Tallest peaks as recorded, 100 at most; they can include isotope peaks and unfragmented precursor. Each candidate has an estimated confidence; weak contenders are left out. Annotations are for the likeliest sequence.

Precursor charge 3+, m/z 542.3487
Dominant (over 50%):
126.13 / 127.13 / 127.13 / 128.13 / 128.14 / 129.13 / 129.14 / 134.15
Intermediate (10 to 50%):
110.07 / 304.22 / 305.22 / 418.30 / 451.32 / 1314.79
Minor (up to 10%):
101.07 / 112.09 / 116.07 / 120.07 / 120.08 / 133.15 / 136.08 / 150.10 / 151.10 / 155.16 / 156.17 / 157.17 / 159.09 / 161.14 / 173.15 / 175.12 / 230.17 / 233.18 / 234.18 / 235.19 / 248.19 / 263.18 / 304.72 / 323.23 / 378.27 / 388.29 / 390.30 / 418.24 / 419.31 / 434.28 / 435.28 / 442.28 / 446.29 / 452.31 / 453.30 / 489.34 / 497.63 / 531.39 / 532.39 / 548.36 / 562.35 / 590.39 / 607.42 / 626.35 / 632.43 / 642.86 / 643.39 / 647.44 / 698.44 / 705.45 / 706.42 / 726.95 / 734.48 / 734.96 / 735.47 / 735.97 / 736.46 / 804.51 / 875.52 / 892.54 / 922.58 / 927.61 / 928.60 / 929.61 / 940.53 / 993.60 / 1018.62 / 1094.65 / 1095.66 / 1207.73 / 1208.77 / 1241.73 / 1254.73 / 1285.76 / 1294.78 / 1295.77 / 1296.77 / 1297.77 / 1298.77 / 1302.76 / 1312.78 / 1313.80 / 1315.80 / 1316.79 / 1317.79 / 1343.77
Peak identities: 175.12 [y1]; 607.42 [y2]; 304.22 [y2++]; 892.54 [y5]; 993.60 [y6]; 1094.65 [y7]; 1207.73 [y8]; 418.30 [b1]; 531.39 [b2]; 632.43 [b3]; 804.51 [b5]; 1018.62 [b7]; 590.39 [y2-NH3]; 875.52 [y5-NH3]; 390.30 [a1]; 112.09 [imm R-NH3]; 305.22 [cleaved tag]; 126.13 [tag reporter]; 127.13 [tag reporter]; 127.13 [tag reporter]; 128.13 [tag reporter]; 128.14 [tag reporter]; 129.13 [tag reporter]; 129.14 [tag reporter]; 133.15 [tag reporter]; 134.15 [tag reporter]; 304.72 [y2++ M+1]; 419.31 [b1 M+1]; 532.39 [b2 M+1]; 1095.66 [y7 M+1]
Best candidate: (+304.21)-IITTAVDK(+304.21)R
Posterior probability: 99%
PTMs: a TMTpro tag on the N-terminus and a TMTpro tag on K8
Formula: C60[13C]14H131N15[15N]4O20
Monoisotopic mass: 1624.0169 Da
Precursor mass error: +4.5 ppm
Intensity explained: 76%
Bond coverage: 7 of 8
Protein: Uridine-cytidine kinase-like 1 (Uckl1, Q91YL3)
Residues: 503-511
Stretches of unproven order: V6-D7

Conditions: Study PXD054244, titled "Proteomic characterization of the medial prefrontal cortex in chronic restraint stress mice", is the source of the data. The sample material stems from Mus musculus. Recorded for this sample: material: medial prefrontal cortex. Protease used: trypsin. The instrument used was Orbitrap Fusion Lumos.